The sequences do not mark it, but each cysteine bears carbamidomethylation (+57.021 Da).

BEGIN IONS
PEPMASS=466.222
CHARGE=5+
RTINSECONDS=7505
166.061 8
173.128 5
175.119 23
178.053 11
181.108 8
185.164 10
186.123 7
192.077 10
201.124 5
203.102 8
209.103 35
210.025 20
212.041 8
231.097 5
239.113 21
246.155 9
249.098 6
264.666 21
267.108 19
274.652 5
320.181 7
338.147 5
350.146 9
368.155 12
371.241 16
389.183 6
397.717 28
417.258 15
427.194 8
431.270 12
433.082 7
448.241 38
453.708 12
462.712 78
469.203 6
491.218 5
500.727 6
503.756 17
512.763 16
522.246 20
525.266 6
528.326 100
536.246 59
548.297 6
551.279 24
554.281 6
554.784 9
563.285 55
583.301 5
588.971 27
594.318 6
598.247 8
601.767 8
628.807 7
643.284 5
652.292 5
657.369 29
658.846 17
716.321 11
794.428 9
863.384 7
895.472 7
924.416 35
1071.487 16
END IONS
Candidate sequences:
#1 AHEARETEFMTETHEPGKAR - near certain
Mods: none
Theoretical neutral mass: 2326.0760 Da
Share of listed intensity explained: 72%
Cleavages seen: 13 of 19
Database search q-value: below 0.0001
From protein: Oleosin 20.3 kDa (OL2, Q42431)
Residues: 169-188
Residues whose order the peaks leave open: A1-H2, A4-E8, G17-K18
Fragment ions: 175.119: y1+, 181.108: a2+, 186.123: int. GK, 203.102: int. ET-CO, 209.103: b2+, 231.097: int. ET, 239.113: int. TH, 246.155: y2+, 249.098: int. HE-H2O, 264.666: y5++, 267.108: int. HE, 320.181: y6-H2O++, 338.147: b3+, 350.146: int. ETH-H2O, 368.155: int. ETH, 389.183: b7-H2O++, 397.717: y7++, 431.270: y4+, 448.241: y8++, 453.708: b8-H2O++, 462.712: b8++, 469.203: int. TETH, 503.756: y9-H2O++, 512.763: y9++, 528.326: y5+, 536.246: b9++, 554.281: y10-H2O++, 563.285: y10++, 601.767: b10++, 628.807: y11++, 643.284: b11-H2O++, 652.292: b11++, 657.369: y6+, 794.428: y7+, 895.472: y8+, 924.416: b8+, 1071.487: b9+

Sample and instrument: The sample derives from Arabidopsis thaliana. Sample conditions: material: seedlings, GFP immunoprecipitate. Enzymatic digestion was performed using trypsin. The instrument was Q Exactive Plus.